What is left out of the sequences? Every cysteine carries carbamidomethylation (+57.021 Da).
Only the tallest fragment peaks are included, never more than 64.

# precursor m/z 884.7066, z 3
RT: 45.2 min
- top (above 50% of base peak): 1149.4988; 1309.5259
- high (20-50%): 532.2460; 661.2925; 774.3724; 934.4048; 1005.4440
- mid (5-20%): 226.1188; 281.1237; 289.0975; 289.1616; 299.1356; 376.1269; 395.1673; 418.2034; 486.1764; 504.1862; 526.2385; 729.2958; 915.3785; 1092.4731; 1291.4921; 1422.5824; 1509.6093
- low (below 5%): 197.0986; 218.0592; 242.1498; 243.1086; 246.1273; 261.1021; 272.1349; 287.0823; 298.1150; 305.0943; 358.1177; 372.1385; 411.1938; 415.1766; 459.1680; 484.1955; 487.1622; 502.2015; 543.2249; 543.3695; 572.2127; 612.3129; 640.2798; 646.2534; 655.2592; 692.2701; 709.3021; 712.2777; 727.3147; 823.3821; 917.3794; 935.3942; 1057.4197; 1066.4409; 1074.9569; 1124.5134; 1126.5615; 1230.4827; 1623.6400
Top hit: GACTNPQWNNSICGSACLENENR [very strong]
Molecular formula: C104H162N36O40S3
Share of listed intensity explained: 78%
Backbone bonds with an ion: 15 of 22
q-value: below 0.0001
Species: Sordaria macrospora
Observed mass: 2651.098 Da
Order taken from the database: G1-C3, T4-N5, P6-Q7, N9-S11, N22-R23
Annotation: internal CG 218.0592, internal PQ 226.1188, a3 261.1021, y2-NH3 272.1349, b3 289.0975, y2 289.1616, internal CTN-H2O 358.1177, b4-H2O 372.1385, internal CTN 376.1269, y3 418.2034, b5-H2O 486.1764, b5-NH3 487.1622, internal WNNS 502.2015, b5 504.1862, internal NPQW 526.2385, y4 532.2460, internal PQWNN 640.2798, y11-H2O^2 646.2534, y11^2 655.2592, y5 661.2925, b7-NH3 712.2777, internal PQWNNS 727.3147, b7 729.2958, y6 774.3724, b8 915.3785, y7-NH3 917.3794, y7 934.4048, y8 1005.4440, y18-NH3^2 1066.4409, y18^2 1074.9569, y9 1092.4731, y10 1149.4988, b11 1230.4827, y11 1309.5259

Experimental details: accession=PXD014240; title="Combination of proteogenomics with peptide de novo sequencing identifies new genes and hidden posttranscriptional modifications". Sample origin: Sordaria macrospora. The digestion used trypsin.